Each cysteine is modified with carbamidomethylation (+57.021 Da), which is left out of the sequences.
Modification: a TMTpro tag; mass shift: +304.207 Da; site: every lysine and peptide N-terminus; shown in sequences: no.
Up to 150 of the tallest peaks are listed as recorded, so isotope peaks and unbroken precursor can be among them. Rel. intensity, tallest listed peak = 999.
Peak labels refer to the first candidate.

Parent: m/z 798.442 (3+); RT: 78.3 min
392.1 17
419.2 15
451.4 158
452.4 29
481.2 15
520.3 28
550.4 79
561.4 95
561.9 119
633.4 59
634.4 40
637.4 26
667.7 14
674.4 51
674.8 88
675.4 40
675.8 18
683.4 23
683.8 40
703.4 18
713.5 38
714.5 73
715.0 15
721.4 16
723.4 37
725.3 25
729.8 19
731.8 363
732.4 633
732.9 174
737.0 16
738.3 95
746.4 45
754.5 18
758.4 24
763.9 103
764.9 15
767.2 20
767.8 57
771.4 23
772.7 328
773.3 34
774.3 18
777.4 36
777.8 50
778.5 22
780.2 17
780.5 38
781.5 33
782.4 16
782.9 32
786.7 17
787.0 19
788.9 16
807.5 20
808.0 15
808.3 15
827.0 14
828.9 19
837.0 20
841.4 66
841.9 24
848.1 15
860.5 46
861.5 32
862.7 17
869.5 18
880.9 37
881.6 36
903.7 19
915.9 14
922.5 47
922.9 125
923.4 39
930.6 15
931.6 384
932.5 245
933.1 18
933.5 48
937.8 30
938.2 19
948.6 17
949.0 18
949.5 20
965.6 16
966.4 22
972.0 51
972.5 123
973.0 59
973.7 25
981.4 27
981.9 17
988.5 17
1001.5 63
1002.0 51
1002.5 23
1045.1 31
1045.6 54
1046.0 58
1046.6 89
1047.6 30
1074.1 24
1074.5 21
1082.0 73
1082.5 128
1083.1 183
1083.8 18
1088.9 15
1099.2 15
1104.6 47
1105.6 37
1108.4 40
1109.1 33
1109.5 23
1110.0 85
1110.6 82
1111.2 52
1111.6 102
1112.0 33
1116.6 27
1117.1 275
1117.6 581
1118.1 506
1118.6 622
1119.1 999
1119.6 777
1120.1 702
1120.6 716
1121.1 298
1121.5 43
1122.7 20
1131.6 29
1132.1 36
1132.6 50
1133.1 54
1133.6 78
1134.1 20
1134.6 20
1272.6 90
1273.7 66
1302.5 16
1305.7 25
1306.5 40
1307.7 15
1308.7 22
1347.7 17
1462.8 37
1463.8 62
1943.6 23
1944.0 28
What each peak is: 451.4 = y1; 452.4 = y1 13C; 520.3 = b3; 550.4 = y2; 561.4 = b8 2+; 633.4 = b4; 674.8 = b10 2+; 713.5 = y3; 732.4 = b11 2+; 780.5 = b5; 860.5 = y4; 861.5 = y4 13C; 880.9 = y12 2+; 922.9 = b14 2+; 931.6 = y5; 932.5 = y5 13C; 972.0 = b15 2+; 973.0 = y14 2+; 1001.5 = y15 2+; 1046.6 = y6; 1047.6 = y6 13C; 1272.6 = y8; 1273.7 = y8 13C; 1462.8 = b11
Assignment: SGALFGQRPEDAFYVK
Confidence: 90%
Cleavages seen: 12 of 15
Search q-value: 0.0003
Taxon: Streptomyces formicae
Residues the ladder does not order: G6-R8, P9-E10

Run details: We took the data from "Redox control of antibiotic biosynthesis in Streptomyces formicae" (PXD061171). The sample comes from Streptomyces formicae. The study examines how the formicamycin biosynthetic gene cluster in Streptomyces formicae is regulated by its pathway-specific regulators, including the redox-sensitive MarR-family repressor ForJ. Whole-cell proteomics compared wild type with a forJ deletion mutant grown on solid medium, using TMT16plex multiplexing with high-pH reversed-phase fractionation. Proteins were proteolysed with trypsin. Acquired on Orbitrap Eclipse with CID. Low-resolution MS/MS; allow 0.5 m/z on fragment masses.